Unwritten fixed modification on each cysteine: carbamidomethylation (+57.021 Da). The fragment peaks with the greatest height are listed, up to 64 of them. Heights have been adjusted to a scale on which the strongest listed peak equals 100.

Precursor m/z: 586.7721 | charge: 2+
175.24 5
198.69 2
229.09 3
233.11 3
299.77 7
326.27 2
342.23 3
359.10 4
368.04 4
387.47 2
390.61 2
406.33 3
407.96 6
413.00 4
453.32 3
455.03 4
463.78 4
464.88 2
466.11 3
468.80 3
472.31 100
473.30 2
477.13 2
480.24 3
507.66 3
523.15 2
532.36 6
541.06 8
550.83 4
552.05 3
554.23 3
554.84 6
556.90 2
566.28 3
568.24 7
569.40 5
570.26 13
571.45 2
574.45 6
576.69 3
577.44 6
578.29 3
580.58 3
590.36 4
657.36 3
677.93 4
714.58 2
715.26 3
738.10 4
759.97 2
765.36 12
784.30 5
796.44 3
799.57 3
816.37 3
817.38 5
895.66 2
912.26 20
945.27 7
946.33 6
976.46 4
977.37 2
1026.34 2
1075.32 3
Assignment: M[+15.9949]LFSGEDVMK
Chance of being right: 90%
Mods: oxidation on M1 | Monoisotopic mass: 1171.5253 Da | Cleavages seen: 3 of 9 | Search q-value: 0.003 | Taxon: Trichococcus patagoniensis | Observed mass: 1171.530 Da
Ion assignments: 765.36 (y7), 912.26 (y8), 407.96 (b3), 1026.34 (b9), 359.10 (y3-H2O), 477.13 (b4-H2O), 233.11 (a2)

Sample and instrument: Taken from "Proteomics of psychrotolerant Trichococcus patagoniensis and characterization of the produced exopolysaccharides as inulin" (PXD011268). Source species: Trichococcus patagoniensis. Recorded for this sample: strain: DSM 18806T; material: cells; treatment: growth at 30 °C; extract: French press lysate, in-gel tryptic digest; fraction: gel slice b. The enzyme used for digestion was trypsin. Instrument = LTQ Orbitrap; fragmentation = CID. Fragment masses are of low resolution, good to about 0.5 m/z.